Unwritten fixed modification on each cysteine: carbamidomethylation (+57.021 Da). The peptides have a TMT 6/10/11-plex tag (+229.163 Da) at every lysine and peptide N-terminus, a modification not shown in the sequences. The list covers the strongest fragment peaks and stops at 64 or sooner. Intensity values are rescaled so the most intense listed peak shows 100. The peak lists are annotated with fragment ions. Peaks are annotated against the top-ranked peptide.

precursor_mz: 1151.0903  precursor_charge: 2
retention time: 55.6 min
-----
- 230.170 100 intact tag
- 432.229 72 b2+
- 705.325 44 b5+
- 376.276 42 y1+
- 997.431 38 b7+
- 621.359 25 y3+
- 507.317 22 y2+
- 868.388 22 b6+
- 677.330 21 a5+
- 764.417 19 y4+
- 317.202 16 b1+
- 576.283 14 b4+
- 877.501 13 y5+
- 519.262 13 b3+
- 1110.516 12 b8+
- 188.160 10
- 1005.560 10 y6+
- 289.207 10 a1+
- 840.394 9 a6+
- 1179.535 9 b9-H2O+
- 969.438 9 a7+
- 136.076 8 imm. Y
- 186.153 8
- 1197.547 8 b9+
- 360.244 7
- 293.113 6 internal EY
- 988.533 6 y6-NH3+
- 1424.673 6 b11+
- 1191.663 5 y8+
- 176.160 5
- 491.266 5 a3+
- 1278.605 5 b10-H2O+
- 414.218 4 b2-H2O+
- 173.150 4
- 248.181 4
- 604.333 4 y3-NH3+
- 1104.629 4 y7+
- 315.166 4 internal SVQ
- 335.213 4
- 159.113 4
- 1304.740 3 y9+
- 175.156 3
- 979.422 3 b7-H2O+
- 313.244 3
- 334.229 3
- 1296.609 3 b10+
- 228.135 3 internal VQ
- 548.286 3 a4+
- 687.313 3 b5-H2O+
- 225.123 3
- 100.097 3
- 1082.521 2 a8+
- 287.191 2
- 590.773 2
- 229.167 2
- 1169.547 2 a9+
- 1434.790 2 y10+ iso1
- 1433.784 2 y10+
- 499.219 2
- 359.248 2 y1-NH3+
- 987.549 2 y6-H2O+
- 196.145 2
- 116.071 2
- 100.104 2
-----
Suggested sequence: SDSGEYELSVQIE[Methyl]NMK
Reliability: very likely, 90%
Molecular formula: C93[13C]8H163N21[15N]2O35S
Mass error: +2.1 ppm
Bond coverage: 15 of 15
From protein: Myosin-binding protein C, fast-type (Mybpc2, Q5XKE0)
Residues: 900-915
Organism: Mus musculus

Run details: Organism: Mus musculus. Sample details: strain: C57BL/6 background; material: tibialis anterior muscle; health: mixed: healthy and Duchenne muscular dystrophy models; time: 16 weeks of age; multiplexed genotypes: wild type, mdx, mdx52 (3 mice each); fraction: IEF fraction 23. enzyme=trypsin. Recorded with HCD fragmentation (instrument: Q Exactive).